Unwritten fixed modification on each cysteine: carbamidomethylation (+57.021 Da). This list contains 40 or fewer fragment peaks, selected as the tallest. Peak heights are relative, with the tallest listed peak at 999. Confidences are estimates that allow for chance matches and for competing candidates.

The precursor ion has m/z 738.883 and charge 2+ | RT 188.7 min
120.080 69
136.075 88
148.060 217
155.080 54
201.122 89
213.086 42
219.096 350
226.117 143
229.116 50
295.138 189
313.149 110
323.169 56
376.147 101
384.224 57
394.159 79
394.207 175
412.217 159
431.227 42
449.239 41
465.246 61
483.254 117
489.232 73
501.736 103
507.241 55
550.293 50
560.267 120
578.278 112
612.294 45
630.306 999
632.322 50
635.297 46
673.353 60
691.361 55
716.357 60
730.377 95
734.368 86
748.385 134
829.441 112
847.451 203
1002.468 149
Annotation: 148.060 -> y1 +E, 219.096 -> y2 +A, 630.306 -> y7, 394.159 -> b3 +ETY, 507.241 -> b4 +L, 578.278 -> b5 +A, 691.361 -> b6 +L, 748.385 -> b7 +G, 847.451 -> b8 +V, 612.294 -> y7-H2O, 213.086 -> b2-H2O, 376.147 -> b3-H2O, 489.232 -> b4-H2O, 560.267 -> b5-H2O, 673.353 -> b6-H2O, 829.441 -> b8-H2O, 155.080 -> internal PG, 226.117 -> internal PGA, 313.149 -> internal PGAS, 412.217 -> internal PGASV, 449.239 -> internal TYLA, 483.254 -> internal PGASVA, 136.075 -> immonium Y
ID: ETYLALGVPGASVAE
Confidence: very strong
Mods: none; Formula: C66H105N15O23; Matched intensity: 71%; Bonds covered: 8 of 14; Measured neutral mass: 1475.751 Da

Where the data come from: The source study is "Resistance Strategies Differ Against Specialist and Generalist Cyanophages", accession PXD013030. Enzymatic digestion was performed using trypsin. Fragmentation was carried out by HCD, with Q Exactive as the instrument.